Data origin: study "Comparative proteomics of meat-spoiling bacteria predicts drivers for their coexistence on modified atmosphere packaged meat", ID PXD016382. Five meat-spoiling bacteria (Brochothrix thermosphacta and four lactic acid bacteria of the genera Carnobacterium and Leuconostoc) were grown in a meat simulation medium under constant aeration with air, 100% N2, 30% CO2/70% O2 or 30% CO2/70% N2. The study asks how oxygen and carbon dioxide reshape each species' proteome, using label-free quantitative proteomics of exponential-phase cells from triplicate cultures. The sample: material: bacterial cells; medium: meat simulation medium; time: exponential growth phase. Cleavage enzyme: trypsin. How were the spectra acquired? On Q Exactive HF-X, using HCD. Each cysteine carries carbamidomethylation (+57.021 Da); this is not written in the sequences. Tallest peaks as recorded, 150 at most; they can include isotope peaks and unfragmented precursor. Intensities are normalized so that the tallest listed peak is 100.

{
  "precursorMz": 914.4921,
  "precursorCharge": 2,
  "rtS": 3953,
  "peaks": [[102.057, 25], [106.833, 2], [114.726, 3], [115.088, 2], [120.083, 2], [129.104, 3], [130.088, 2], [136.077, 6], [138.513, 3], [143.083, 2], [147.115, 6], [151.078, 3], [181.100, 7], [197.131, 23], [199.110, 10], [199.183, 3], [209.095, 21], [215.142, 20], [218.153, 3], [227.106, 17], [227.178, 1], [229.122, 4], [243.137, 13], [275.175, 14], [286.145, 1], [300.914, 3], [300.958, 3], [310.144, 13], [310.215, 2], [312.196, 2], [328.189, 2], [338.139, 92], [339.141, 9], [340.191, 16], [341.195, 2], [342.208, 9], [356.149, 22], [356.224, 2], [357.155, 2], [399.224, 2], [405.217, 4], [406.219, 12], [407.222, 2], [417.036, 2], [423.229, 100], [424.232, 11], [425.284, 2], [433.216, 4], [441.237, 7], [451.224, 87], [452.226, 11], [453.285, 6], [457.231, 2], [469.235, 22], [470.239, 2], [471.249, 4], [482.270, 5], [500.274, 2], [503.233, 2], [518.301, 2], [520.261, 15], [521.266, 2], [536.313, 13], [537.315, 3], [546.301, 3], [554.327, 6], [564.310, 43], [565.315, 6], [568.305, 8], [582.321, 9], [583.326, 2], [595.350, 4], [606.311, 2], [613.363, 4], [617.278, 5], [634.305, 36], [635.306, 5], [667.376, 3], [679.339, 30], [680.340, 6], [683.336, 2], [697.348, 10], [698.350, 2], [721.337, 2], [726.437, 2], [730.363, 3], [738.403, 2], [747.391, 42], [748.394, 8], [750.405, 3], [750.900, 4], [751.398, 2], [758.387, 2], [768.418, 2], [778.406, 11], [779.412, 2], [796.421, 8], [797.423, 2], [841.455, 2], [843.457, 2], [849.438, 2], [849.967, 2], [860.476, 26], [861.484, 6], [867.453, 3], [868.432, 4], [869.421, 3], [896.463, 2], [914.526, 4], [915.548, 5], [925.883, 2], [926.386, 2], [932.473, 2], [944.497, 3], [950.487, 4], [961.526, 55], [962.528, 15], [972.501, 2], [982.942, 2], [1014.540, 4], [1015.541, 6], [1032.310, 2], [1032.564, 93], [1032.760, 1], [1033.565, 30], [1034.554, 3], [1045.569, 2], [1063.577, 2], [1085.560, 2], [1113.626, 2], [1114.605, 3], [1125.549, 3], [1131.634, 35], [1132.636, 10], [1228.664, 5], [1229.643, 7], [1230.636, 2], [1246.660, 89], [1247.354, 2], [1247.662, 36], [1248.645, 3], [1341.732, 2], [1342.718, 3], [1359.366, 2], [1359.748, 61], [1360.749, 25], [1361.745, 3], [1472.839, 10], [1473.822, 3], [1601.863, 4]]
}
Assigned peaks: y(1) +K at 147.115, y(2) +A at 218.153, y(3) +G at 275.175, y(4) +M at 406.219, y(5) +N at 520.261, y(6) +N at 634.305, y(7) +L at 747.391, y(8) +L at 860.476, y(9) +T at 961.526, y(10) +A at 1032.564, y(11) +V at 1131.634, y(12) +D at 1246.660, y(13) +I at 1359.748, y(14) +I at 1472.839, y(15) +E at 1601.863, y(16)^2 +P at 849.967, b(2) +EP at 227.106, b(3) +E at 356.149, b(4) +I at 469.235, b(5) +I at 582.321, b(6) +D at 697.348, b(7) +V at 796.421, b(8) +A at 867.453, y(1)-H2O at 129.104, y(1)-NH3 at 130.088, y(5)-NH3 at 503.233, y(6)-NH3 at 617.278, y(7)-NH3 at 730.363, y(8)-NH3 at 843.457, y(9)-NH3 at 944.497, y(10)-NH3 at 1015.541, y(11)-H2O at 1113.626, y(11)-NH3 at 1114.605, y(12)-NH3 at 1229.643, y(13)-H2O at 1341.732, y(13)-NH3 at 1342.718, y(16)-NH3^2 at 841.455, b(2)-H2O at 209.095, b(3)-H2O at 338.139, b(4)-H2O at 451.224, b(5)-H2O at 564.310, b(6)-H2O at 679.339, b(7)-H2O at 778.406, b(8)-H2O at 849.438, b(9)-H2O at 950.487, b(10)-H2O at 1063.577, a(1) at 102.057, a(2) at 199.110, a(4) at 441.237, a(5) at 554.327, a(7) at 768.418, int TL-H2O at 197.131, int II-CO at 199.183, int TL at 215.142, int II at 227.178, int ID at 229.122, int EI at 243.137, int DVA at 286.145, int IDV at 328.189, int PEI at 340.191, int IID at 342.208, int EII at 356.224, int EIID at 471.249, int PEIID at 568.305, int PEIIDV at 667.376, b(3)-H2O M+1 at 339.141, int PEI M+1 at 341.195, b(3) M+1 at 357.155, y(4) M+1 at 407.222, b(4)-H2O M+1 at 452.226, b(4) M+1 at 470.239, y(5) M+1 at 521.266, b(5)-H2O M+1 at 565.315, b(5) M+1 at 583.326, y(6) M+1 at 635.306, b(6)-H2O M+1 at 680.340, b(6) M+1 at 698.350, y(7) M+1 at 748.394, b(7)-H2O M+1 at 779.412, b(7) M+1 at 797.423, y(8) M+1 at 861.484, y(9) M+1 at 962.528, y(10) M+1 at 1033.565, y(11) M+1 at 1132.636, y(12)-NH3 M+1 at 1230.636, y(12) M+1 at 1247.662, y(13) M+1 at 1360.749, y(13) M+2 at 1361.745
Call: EPEIIDVATLLNNMGAK (99%)
Modifications: none
Theoretical neutral mass: 1826.9448 Da
Mass error: +13.6 ppm
Explained intensity: 81%
Cleavages seen: 16 of 16
Protein: UDP-N-acetylglucosamine 1-carboxyvinyltransferase (murA, A0AAW9K6L0)
Residues: 190-206
Precursor neutral mass: 1826.970 Da
Residues whose order the peaks leave open: none